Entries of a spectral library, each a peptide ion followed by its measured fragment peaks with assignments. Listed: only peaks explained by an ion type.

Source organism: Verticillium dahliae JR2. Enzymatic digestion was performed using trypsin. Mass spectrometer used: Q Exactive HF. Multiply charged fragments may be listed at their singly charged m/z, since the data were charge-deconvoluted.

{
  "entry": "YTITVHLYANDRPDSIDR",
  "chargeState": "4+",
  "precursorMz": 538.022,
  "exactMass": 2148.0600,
  "mz": [158.092,173.129,175.119,187.144,197.129,201.124,215.139,223.156,237.122,247.108,251.151,265.118,273.121,298.176,316.185,320.173,338.183,451.266,490.263,591.290,684.329,702.340,777.868,835.916,858.441,1158.547,1321.613,1434.699,1571.757,1670.821,1771.873,1884.955,1986.004],
  "rel_int": [1,5,17,28,4,2,8,5,14,2,6,7,1,4,3,1,5,4,14,5,2,7,1,9,10,12,53,51,100,4,23,13,7],
  "ann": ["y1-NH3+","internal TV-CO","y1+","internal TI-CO","internal TI-H2O","internal TV","internal TI","internal HL-CO","a2+","b2-H2O+","internal HL","b2+","y2-NH3+","internal TIT-H2O","internal TIT","internal TVH-H2O","internal TVH","internal ITVH","y4+","y15+++","y6-H2O+","y6+","y13-NH3++","y14++","y7+","y10+","y11+","y12+","y13+","y14+","y15+","y16+","y17+"]
}
Confidence: 0.99

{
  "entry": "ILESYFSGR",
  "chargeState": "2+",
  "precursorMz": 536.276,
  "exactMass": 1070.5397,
  "mz": [84.045,86.097,102.056,120.081,136.076,158.094,175.119,199.180,215.139,217.082,227.175,243.134,302.143,319.172,356.218,466.241,629.303,716.336,827.369,845.378,958.461],
  "rel_int": [2,100,2,35,8,1,13,82,5,1,37,8,2,8,2,14,10,45,10,72,17],
  "ann": ["imm(E-H2O)","imm(L/I)","imm(E)","imm(F)","imm(Y)","y1-NH3+","y1+","a2+","internal LE-CO","internal ES","b2+","internal LE","y3-NH3+","y3+","b3+","y4+","y5+","y6+","y7-H2O+","y7+","y8+"]
}
Confidence: 0.99

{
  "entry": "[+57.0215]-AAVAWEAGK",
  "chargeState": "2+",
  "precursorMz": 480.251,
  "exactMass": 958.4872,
  "mz": [72.081,84.045,84.081,101.071,102.056,129.066,129.102,130.086,147.113,159.092,172.108,186.124,187.108,200.103,204.135,258.147,275.172,299.171,404.215,590.290,661.322,760.403],
  "rel_int": [50,15,31,80,14,8,66,13,28,6,100,6,6,69,12,7,28,23,13,16,31,37],
  "ann": ["imm(V)","imm(E-H2O)","imm(K-NH3)","a1+","imm(E)","b1+","y1-H2O+","y1-NH3+","y1+","imm(W)","a2+","y2-H2O+","y2-NH3+","b2+","y2+","y3-NH3+","y3+","b3+","y4+","y5+","y6+","y7+"]
}
Confidence: 0.85

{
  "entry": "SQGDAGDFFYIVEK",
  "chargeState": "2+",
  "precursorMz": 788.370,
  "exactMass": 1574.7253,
  "mz": [188.103,198.088,199.072,201.123,216.098,229.118,244.093,256.093,258.145,273.119,276.156,301.115,370.136,371.120,375.224,388.147,410.174,441.172,442.159,458.205,488.308,651.372,798.439,945.512,1060.537,1117.558,1188.594,1303.617,1342.625,1360.641],
  "rel_int": [3,6,12,5,69,3,6,6,17,12,22,5,6,6,37,10,2,6,5,3,27,27,18,28,17,61,36,16,3,100],
  "ann": ["a2+","b2-H2O+","b2-NH3+","internal VE-CO","b2+","internal VE","internal GDA","b3-NH3+","y2-H2O+","b3+","y2+","internal QGD","b4-H2O+","b4-NH3+","y3+","b4+","internal DFF","b5-H2O+","b5-NH3+","internal FFY","y4+","y5+","y6+","y7+","y8+","y9+","y10+","y11+","y12-H2O+","y12+"]
}
Confidence: 0.99